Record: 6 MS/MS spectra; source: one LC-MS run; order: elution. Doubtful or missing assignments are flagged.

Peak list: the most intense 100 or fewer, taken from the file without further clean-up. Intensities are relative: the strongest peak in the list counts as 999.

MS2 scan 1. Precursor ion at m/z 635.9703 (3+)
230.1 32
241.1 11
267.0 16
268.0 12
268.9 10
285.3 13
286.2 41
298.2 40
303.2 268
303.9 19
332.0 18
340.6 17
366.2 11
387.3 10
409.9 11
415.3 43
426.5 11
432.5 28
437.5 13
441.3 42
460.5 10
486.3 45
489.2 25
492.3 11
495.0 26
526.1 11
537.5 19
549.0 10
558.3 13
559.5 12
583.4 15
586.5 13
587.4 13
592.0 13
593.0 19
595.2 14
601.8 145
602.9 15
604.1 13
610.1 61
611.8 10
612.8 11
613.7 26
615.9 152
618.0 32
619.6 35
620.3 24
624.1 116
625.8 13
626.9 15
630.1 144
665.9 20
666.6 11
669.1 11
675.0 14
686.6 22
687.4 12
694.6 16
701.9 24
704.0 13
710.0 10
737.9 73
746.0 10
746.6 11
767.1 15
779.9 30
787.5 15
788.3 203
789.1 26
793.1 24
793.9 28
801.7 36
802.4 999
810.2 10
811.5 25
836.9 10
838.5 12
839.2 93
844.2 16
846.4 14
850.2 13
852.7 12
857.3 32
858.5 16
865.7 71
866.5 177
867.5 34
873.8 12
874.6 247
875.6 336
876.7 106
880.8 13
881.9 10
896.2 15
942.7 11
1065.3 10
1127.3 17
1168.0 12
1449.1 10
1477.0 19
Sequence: [+229.1629]-GQAHGSGGLGEQSGEQR and a sodium ion in place of a proton (+21.982 Da), position not fixed by the fragments
Certainty: good
Protein: N-terminal amino-acid N(alpha)-acetyltransferase NatA (Naa10, Q8R2U5)
Organism: Mus musculus
Ions assigned:
y2-NH3 286.2
y2 303.2
b2 415.3
b8++ 441.3
b3 486.3
y4 489.2
b11++ 601.8
y12++ 613.7
precursor-H2O+++ 630.1
y14-H2O++ 701.9
b15++ 802.4
b16++ 866.5

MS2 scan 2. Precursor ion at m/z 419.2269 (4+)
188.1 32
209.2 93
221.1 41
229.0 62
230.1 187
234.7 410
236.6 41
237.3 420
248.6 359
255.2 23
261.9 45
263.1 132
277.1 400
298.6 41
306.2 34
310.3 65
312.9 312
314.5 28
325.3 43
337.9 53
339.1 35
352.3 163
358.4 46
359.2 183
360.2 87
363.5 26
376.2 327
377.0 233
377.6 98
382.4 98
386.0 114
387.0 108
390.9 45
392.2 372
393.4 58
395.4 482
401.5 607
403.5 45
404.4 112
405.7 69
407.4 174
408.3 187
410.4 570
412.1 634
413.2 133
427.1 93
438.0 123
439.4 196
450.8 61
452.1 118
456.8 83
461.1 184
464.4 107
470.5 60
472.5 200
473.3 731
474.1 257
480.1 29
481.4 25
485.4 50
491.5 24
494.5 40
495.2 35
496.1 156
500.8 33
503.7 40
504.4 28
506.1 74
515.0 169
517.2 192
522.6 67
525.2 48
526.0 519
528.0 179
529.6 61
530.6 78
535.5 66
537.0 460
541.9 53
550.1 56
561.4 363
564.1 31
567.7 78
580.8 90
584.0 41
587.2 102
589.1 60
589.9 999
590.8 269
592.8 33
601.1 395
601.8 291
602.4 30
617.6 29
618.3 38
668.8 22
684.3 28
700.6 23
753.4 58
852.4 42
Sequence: none found

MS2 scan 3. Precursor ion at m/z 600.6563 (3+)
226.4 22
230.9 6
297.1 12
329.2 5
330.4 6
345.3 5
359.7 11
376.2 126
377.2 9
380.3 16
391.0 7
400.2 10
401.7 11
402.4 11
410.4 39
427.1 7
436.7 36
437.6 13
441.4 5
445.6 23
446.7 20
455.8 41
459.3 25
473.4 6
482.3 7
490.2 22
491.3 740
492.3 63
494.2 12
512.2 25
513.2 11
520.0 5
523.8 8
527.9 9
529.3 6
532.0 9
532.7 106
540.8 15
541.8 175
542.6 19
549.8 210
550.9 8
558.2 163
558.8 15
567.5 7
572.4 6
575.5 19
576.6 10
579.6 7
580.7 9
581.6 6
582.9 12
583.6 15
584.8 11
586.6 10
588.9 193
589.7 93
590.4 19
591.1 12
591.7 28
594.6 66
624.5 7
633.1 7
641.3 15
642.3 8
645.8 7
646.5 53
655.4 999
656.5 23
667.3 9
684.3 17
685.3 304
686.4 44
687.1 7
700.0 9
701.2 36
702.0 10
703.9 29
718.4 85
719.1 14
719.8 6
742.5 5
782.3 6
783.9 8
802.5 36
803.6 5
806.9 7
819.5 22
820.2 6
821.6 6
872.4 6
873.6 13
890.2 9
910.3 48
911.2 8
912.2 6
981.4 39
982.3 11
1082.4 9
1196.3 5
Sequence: [+229.1629]-N[+0.9840]GGPEPQATNIDK[+229.1629]
Certainty: firm
Error: +0.2 ppm
Bond coverage: 7 of 12
Protein: Terminal uridylyltransferase 7 (Tut7, Q5BLK4)
Organism: Mus musculus
Stretches of unproven order: N1-G3, P4-E5, P6-Q7, N10-I11
Ions assigned:
y1 376.2
y1 isotope 377.2
y5++ 410.4
y6-H2O++ 436.7
y6++ 445.6
b7++ 455.8
b3 459.3
y2 or b8++ 491.3
b9-H2O++ 532.7
b9++ 541.8
y8-NH3++ or y8-H2O++ 549.8
y8++ 558.2
precursor-H2O+++ 594.6
b11-H2O++ 646.5
b11++ 655.4
b5 685.3
b5 isotope 686.4
b12-H2O++ 703.9
y4 718.4
y5-NH3 802.5
y5-NH3 isotope 803.6
y5 819.5
b7 910.3
b7 isotope 911.2
b8 981.4
b8 isotope 982.3

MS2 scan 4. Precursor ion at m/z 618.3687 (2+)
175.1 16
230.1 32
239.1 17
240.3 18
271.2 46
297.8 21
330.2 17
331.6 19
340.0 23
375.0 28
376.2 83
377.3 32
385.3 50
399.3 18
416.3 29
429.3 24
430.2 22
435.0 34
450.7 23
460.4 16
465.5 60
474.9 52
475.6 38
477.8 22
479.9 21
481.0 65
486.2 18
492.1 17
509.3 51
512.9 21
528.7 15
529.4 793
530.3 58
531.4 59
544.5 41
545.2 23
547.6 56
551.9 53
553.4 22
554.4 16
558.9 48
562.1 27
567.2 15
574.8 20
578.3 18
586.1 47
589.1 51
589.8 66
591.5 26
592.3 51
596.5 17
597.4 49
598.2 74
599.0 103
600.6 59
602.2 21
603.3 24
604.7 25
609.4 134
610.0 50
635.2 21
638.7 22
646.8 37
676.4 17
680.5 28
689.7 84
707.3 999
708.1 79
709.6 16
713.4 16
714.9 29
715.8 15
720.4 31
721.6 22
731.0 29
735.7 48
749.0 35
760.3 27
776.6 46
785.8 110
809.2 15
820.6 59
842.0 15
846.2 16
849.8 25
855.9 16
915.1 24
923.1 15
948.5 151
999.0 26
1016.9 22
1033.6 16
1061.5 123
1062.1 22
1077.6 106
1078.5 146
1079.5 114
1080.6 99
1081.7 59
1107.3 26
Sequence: K[+229.1629]FSDIQIR
Certainty: tentative
Ions assigned:
y2-NH3 271.2
y3 416.3
y4 529.4
y4 isotope 530.3
b3 592.3
precursor-H2O++ 609.4
b4 707.3
b4 isotope 708.1
b6 948.5
b7 1061.5

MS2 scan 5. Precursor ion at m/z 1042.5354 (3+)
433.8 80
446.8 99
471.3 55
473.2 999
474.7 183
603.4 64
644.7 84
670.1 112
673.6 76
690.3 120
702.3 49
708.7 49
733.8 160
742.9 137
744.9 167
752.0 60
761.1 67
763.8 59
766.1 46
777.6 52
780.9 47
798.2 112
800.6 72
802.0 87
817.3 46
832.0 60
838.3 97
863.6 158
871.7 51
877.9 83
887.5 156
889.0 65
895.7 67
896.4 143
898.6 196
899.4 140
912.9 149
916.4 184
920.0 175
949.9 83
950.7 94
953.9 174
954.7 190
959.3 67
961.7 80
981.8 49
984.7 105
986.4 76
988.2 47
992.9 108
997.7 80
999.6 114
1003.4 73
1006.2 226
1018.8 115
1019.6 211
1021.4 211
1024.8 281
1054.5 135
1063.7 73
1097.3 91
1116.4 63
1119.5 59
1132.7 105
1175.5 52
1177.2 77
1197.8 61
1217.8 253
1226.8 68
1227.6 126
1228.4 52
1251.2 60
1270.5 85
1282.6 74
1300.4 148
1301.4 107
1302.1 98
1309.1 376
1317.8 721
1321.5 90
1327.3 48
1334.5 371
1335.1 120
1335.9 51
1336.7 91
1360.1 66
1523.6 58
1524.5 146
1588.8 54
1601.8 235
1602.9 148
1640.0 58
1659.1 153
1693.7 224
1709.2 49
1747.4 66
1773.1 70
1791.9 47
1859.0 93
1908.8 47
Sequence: [+229.1629]-TASISSSPSEGTPAVGSYGC[+57.0215]TPQSLPK[+229.1629] with an M+1 precursor
Certainty: firm
Bond coverage: 13 of 26
Protein: La-related protein 1 (Larp1, Q6ZQ58)
Organism: Mus musculus
Stretches of unproven order: T1-S7, P8-T12, G19-C20, P22-Q23, P26-K27
Ions assigned:
b3-H2O 471.3
y2 473.2
y10++ 690.3
y11++ 733.8
b14-H2O++ 742.9
b14++ 752.0
b7 863.6
y15++ 896.4
y6 898.6
y6 isotope 899.4
y7 999.6
a9 1019.6
b20-H2O++ 1054.5
b20++ 1063.7
b23++ 1226.8
b24++ 1270.5
b25-H2O++ 1317.8
b12 1334.5
y12 1523.6
b15 1601.8
b15 isotope 1602.9
y14 1693.7
b18 1908.8

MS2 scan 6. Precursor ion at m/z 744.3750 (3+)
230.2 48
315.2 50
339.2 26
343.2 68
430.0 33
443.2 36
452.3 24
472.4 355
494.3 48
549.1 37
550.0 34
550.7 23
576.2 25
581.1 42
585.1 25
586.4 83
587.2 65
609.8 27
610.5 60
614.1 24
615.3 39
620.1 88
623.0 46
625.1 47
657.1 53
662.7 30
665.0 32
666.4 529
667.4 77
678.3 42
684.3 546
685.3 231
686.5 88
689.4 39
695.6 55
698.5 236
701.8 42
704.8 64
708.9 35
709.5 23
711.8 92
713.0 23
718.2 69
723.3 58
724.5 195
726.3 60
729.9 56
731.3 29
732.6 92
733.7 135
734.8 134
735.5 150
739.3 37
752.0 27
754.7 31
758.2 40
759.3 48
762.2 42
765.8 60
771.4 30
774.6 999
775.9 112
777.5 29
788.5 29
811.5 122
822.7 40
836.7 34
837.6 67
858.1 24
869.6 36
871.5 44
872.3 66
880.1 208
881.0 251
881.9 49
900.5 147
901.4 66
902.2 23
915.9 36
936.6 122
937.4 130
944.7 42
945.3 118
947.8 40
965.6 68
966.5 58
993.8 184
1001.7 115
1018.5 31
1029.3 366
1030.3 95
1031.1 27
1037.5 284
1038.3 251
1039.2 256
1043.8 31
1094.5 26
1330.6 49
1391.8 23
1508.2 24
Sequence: [+229.1629]-IEPDSESQEEIIHNIAR + a sodium ion in place of a proton (+21.982 Da) (site open)
Certainty: good
Protein: BH3-interacting domain death agonist (Bid, P70444)
Organism: Mus musculus
Ions assigned:
a1 315.2
b1 343.2
b2 472.4
y5 610.5
y10++ 623.0
y11++ 666.4
b4 684.3
b4 isotope 685.3
b10++ 698.5
b5 771.4
y13++ 774.6
b12++ 811.5
b13++ 880.1
b6 900.5
b6 isotope 901.4
b14++ 937.4
y16++ 945.3
y8 965.6
b15++ 993.8
b16++ 1029.3

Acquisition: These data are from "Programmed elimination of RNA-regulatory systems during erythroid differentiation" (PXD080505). Species listed for the study: Homo sapiens and Mus musculus. Conditions of this sample: material: sorted blood reticulocytes; method: TMT multiplexed, SPS-MS3 with FAIMS; fraction: BPRP fraction 05. The enzyme used for digestion was trypsin. MS/MS fragmentation: CID. Fragment masses are of low resolution, good to about 0.5 m/z.